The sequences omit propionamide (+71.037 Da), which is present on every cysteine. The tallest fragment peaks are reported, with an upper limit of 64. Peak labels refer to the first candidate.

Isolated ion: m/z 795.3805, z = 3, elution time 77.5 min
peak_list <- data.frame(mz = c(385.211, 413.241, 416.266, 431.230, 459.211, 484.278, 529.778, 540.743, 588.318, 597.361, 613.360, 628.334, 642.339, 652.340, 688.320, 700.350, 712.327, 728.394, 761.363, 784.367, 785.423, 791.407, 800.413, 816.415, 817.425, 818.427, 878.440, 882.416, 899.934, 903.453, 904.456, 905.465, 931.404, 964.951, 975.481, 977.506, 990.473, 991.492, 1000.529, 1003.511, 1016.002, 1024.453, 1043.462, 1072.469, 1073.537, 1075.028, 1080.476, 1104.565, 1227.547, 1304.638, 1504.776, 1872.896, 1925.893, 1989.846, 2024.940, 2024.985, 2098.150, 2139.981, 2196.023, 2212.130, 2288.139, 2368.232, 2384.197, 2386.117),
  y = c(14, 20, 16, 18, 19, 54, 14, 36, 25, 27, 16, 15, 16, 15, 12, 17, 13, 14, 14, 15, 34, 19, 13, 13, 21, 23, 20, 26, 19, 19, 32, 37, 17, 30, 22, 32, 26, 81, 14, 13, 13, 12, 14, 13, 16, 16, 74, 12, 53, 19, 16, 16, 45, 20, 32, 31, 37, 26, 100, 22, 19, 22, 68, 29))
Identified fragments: 540.743 y8++, 931.404 b9+, 1080.476 y8+, 1227.547 y9+, 1304.638 b12+, 1925.893 y15+, 2024.985 y16+, 2196.023 y18+
Ranked matches: {"TSGNVEDDLIIFPDDCEFKR": "90%"}
Modifications: only the fixed ones
Theoretical neutral mass: 2383.1002 Da
Precursor error: +8.2 ppm
Matched intensity: 23%
Source protein: Proteasomal ubiquitin receptor ADRM1 (ADRM1, Q16186)
Residues: 65-84
Species: Homo sapiens
Measured neutral mass: 2383.120 Da

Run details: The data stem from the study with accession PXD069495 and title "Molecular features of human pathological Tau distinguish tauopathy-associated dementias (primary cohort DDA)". The sample analysed here came from Homo sapiens. Experimental condition: material: cerebral cortex; clinical group: Alzheimer disease; extract: sarkosyl-insoluble fraction. Enzymatic digestion was performed using trypsin. Mass spectrometer used: timsTOF Pro.